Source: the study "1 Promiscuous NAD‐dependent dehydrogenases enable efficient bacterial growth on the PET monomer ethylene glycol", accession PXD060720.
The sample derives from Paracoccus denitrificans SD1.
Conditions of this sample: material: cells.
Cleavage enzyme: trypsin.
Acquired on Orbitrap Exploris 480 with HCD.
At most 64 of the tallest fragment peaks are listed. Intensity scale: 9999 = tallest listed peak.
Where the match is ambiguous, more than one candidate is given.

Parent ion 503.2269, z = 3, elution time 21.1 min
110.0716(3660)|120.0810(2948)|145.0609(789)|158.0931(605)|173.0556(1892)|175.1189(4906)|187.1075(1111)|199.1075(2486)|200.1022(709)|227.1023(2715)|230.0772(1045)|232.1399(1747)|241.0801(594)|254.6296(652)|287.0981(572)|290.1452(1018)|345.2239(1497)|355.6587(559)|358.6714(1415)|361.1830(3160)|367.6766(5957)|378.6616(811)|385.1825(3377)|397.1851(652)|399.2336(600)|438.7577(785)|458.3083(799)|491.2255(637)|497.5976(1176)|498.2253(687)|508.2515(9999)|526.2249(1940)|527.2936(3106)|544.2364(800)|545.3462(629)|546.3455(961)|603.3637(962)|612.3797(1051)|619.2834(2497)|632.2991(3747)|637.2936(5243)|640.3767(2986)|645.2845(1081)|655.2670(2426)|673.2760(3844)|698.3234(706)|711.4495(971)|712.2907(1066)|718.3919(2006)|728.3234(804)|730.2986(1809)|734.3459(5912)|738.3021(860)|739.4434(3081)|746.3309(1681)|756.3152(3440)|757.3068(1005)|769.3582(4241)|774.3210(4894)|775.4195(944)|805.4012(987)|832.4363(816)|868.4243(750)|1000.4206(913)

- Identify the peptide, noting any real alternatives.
  EEREETPEFADR, probability 99%

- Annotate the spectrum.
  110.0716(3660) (?)|120.0810(2948) (immonium F)|145.0609(789) (?)|158.0931(605) (y1-NH3)|173.0556(1892) (?)|175.1189(4906) (y1)|187.1075(1111) (?)|199.1075(2486) (int(TP))|200.1022(709) (?)|227.1023(2715) (int(PE))|230.0772(1045) (?)|232.1399(1747) (?)|241.0801(594) (b2-H2O)|254.6296(652) (y4^2)|287.0981(572) (?)|290.1452(1018) (y2)|345.2239(1497) (?)|355.6587(559) (?)|358.6714(1415) (y6-H2O^2)|361.1830(3160) (y3)|367.6766(5957) (y6^2)|378.6616(811) (b6-H2O^2)|385.1825(3377) (?)|397.1851(652) (b3-H2O)|399.2336(600) (?)|438.7577(785) (?)|458.3083(799) (?)|491.2255(637) (y4-NH3)|497.5976(1176) (?)|498.2253(687) (?)|508.2515(9999) (y4)|526.2249(1940) (b4-H2O)|527.2936(3106) (?)|544.2364(800) (b4)|545.3462(629) (?)|546.3455(961) (?)|603.3637(962) (?)|612.3797(1051) (?)|619.2834(2497) (y5-H2O)|632.2991(3747) (?)|637.2936(5243) (y5)|640.3767(2986) (?)|645.2845(1081) (a5)|655.2670(2426) (b5-H2O)|673.2760(3844) (b5)|698.3234(706) (?)|711.4495(971) (?)|712.2907(1066) (?)|718.3919(2006) (?)|728.3234(804) (?)|730.2986(1809) (?)|734.3459(5912) (y6)|738.3021(860) (?)|739.4434(3081) (?)|746.3309(1681) (a6)|756.3152(3440) (b6-H2O)|757.3068(1005) (?)|769.3582(4241) (?)|774.3210(4894) (b6)|775.4195(944) (?)|805.4012(987) (?)|832.4363(816) (?)|868.4243(750) (?)|1000.4206(913) (b8)

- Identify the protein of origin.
  Small ribosomal subunit protein uS5 (rpsE, A1B044), residues 12 to 23.

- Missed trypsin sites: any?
  1 skipped, after R3.